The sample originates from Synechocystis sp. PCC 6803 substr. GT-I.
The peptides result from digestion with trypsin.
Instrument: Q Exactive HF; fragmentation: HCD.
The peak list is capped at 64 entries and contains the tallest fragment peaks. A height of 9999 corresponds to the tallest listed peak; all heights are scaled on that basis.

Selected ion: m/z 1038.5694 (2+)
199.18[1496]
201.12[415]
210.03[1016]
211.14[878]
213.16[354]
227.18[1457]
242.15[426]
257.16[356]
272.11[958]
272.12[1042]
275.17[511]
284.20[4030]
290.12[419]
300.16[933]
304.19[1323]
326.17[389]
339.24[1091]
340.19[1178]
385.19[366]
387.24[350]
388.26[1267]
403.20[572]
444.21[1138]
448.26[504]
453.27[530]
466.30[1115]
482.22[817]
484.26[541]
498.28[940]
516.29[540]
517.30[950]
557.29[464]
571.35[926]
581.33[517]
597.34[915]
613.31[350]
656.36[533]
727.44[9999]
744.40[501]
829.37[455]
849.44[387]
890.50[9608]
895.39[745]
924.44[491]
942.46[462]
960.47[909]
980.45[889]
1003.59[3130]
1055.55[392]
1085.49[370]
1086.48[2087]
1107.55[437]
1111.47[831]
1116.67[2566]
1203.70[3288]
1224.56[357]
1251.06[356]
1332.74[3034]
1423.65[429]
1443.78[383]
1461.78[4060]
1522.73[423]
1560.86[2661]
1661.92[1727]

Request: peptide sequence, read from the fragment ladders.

A neutral mass of 2075.124 Da follows from the precursor at m/z 1038.5694 with charge 2+.

The y series goes from the C-terminus, and its starting value is water plus a proton (19.018):
y2 275.17: +256.15 = a gap that may be K + Q (this step gives no order)
y3 388.26: +113.09 = L/I
y4 517.30: +129.04 = E
y6 727.44: +210.14 = a gap that may be L/I + P (this step gives no order)
y7 890.50: +163.06 = Y
y8 1003.59: +113.09 = L/I
y9 1116.67: +113.08 = L/I
y10 1203.70: +87.03 = S
y11 1332.74: +129.04 = E
y12 1461.78: +129.04 = E
y13 1560.86: +99.08 = V
What is left from the last y ion to MH+: 515.27 = an unread stretch

Reading the b ions from the N-terminus, with a proton (1.007) as the start:
b2 227.18: +226.17 = maybe L/I + L/I
b3 284.20: +57.02 = G
b5 516.29: +232.09 = a gap that may be M + T (this step gives no order)
b7 744.40: +228.11 = a gap that may be D + L/I, or E + V, or M + P (this step gives no order)
b9 960.47: +216.07 = a gap that may be D + T, or E + S (this step gives no order)

Result: <226.17>G<232.09>VEESLLY<210.14>EL<256.15>, incomplete where a mass is shown. Read L as L or I.

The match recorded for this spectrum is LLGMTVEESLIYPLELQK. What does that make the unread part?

226.17: LL, 226.168 by calculation
232.09: MT, 232.088 by calculation
210.14: PL, 210.137 by calculation
256.15: QK, 256.154 by calculation
Peptide mass: 2075.122 Da (calculated).

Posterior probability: 99%
What each peak is: 275.17 is y2, 388.26 is y3, 517.30 is y4, 727.44 is y6, 890.50 is y7, 1003.59 is y8, 1116.67 is y9, 1203.70 is y10, 1332.74 is y11, 1461.78 is y12, 1560.86 is y13, 227.18 is b2, 284.20 is b3, 516.29 is b5, 744.40 is b7, 960.47 is b9, 257.16 is y2-18, 1443.78 is y12-18, 498.28 is b5-18, 597.34 is b6-18, 942.46 is b9-18, 1055.55 is b10-18, 199.18 is a2, 201.12 is int TV, 211.14 is int PL, 242.15 is int LQ, 272.11 is int GMT-18, 290.12 is int GMT, 340.19 is int PLE, 403.20 is int LGMT, 453.27 is int PLEL, 581.33 is int PLELQ